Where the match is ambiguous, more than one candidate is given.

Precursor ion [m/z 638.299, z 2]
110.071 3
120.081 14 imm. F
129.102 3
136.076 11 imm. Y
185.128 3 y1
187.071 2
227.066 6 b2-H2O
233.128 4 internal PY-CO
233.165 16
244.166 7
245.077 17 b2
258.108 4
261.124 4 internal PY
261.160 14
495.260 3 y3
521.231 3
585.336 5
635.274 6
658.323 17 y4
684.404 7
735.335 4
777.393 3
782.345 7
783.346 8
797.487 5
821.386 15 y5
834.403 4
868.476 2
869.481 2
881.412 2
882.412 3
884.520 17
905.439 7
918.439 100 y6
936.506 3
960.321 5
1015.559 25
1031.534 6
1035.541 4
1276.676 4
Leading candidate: EDIPYYFYR[Label:13C(6)15N(4)]
Chance of being right: 99%
Chemical formula: C56[13C]6H80N8[15N]4O17
Monoisotopic mass: 1274.5847 Da
Share of listed intensity explained: 51%
Species: Homo sapiens
Measured neutral mass: 1274.583 Da
Residues whose order the peaks leave open: E1-D2, F7-Y8

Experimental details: The sample material stems from Homo sapiens. Protease used: trypsin. Data were collected on Orbitrap Fusion Lumos. Multiply charged fragments may be listed at their singly charged m/z, since the data were charge-deconvoluted.